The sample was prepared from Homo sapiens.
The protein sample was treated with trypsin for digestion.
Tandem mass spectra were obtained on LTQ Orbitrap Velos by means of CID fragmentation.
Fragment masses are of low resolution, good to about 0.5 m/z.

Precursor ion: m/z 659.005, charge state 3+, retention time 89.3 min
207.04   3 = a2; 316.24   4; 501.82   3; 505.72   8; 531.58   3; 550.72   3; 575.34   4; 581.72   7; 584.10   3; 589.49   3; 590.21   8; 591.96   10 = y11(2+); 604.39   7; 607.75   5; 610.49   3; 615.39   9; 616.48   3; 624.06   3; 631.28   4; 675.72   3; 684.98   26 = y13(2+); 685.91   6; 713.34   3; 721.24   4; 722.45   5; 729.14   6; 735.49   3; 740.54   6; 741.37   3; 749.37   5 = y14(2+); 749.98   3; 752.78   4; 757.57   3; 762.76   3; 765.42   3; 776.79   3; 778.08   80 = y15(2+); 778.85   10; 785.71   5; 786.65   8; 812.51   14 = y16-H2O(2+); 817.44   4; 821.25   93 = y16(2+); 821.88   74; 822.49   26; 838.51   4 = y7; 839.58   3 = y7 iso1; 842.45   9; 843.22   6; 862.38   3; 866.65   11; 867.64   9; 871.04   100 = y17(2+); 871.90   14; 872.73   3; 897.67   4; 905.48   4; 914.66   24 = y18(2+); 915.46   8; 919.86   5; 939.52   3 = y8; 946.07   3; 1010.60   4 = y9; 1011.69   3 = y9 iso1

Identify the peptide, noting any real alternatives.
FSVSGEGEGDATYGK(+8)LTLK(+8) [0.99]

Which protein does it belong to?
Green fluorescent protein (GFP, P42212, Aequorea victoria), residues 27 to 45.